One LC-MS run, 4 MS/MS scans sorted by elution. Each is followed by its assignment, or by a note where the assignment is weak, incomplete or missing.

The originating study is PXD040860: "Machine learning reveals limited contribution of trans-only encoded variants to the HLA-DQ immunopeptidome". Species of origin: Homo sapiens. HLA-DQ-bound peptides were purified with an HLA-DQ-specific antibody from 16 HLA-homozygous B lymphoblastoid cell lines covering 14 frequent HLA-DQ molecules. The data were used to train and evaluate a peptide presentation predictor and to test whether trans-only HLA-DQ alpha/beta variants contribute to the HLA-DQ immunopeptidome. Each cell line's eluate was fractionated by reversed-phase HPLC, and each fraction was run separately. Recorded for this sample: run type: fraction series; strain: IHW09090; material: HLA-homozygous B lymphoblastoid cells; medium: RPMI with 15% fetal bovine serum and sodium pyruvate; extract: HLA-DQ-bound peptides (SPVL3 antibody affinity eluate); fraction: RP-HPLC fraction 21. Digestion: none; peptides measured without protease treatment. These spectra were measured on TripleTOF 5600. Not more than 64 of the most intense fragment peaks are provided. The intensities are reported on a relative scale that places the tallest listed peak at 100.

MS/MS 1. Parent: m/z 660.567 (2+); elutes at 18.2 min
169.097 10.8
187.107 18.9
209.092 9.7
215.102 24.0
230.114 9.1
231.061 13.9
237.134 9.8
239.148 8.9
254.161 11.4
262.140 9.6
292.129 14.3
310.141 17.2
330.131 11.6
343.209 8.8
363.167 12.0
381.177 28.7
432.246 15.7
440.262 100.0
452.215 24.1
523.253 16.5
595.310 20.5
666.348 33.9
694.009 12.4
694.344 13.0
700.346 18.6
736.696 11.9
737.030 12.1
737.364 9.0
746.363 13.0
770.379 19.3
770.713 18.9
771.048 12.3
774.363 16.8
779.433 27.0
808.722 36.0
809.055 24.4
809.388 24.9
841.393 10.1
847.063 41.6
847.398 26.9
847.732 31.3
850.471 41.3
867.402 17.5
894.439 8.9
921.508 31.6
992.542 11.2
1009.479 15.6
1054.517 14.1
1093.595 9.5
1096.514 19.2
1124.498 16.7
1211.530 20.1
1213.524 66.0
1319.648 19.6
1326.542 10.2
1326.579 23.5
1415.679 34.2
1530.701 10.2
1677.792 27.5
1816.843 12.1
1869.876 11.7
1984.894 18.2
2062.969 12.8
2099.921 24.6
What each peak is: none made
ID: unidentified

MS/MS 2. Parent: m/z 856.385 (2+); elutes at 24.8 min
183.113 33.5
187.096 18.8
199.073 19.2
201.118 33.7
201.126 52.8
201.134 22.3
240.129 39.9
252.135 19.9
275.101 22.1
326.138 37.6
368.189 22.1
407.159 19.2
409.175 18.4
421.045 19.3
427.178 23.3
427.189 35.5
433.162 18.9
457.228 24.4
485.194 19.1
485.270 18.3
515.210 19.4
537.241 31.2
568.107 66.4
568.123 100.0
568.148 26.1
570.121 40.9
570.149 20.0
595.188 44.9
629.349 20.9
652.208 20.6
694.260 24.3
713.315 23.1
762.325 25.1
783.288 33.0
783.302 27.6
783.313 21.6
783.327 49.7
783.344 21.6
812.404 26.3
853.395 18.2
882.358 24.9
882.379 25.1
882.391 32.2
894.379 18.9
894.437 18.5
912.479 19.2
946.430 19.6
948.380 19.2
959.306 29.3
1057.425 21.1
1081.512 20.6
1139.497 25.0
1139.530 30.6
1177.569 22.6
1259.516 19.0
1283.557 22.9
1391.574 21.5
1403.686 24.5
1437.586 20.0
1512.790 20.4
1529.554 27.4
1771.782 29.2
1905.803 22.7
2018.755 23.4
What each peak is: none made
ID: unknown

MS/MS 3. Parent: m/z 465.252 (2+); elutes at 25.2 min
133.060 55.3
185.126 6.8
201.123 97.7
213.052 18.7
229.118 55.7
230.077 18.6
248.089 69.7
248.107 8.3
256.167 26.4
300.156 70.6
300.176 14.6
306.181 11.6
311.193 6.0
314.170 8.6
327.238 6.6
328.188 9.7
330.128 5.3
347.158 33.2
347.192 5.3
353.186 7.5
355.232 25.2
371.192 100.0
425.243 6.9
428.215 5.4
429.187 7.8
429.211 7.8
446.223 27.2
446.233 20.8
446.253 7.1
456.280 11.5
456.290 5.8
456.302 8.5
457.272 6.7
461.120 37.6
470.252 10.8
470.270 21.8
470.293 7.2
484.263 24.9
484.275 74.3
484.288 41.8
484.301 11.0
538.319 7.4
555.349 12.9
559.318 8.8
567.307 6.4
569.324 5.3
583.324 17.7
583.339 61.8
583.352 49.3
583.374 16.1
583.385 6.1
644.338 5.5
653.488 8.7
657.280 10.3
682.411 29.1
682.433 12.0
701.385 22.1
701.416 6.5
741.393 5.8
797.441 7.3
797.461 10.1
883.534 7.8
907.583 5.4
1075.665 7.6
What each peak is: 133.060 y1, 248.089 y2, 347.158 y3, 446.223 y4, 559.318 y5, 701.385 y7, 229.118 b2, 300.156 b3, 371.192 b4, 484.275 b5, 583.339 b6, 682.411 b7, 797.441 b8, 230.077 y2-H2O, 330.128 y3-NH3, 428.215 y4-H2O, 353.186 b4-H2O, 201.123 a2, 456.280 a5, 555.349 a6, 256.167 int(IAA), 314.170 int(VVD), 355.232 int(AALV)
ID: DIAALVVDN
Posterior probability: 98%
Bond coverage: 7 of 8

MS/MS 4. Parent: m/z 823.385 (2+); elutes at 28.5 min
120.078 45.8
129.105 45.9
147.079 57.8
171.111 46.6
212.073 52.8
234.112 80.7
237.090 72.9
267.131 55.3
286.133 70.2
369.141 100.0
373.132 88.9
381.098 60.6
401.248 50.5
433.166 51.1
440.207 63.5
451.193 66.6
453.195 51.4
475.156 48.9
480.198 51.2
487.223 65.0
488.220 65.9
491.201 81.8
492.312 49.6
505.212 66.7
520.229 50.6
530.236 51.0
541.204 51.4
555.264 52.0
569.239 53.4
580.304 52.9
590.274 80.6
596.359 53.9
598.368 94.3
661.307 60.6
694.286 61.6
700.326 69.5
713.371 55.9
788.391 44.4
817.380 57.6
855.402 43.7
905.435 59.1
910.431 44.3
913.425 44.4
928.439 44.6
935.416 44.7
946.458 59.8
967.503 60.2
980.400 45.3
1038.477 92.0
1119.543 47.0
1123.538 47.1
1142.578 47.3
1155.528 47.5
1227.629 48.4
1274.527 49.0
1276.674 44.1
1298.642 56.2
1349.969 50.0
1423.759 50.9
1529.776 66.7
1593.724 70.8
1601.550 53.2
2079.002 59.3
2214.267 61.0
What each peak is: 147.079 y1, 234.112 y2, 491.201 y5, 590.274 y6, 661.307 y7, 946.458 y10, 700.326 b7, 928.439 y10-H2O, 1038.477 b11-H2O
ID: DLEGDGLADVAVGAESQ
Posterior probability: 55%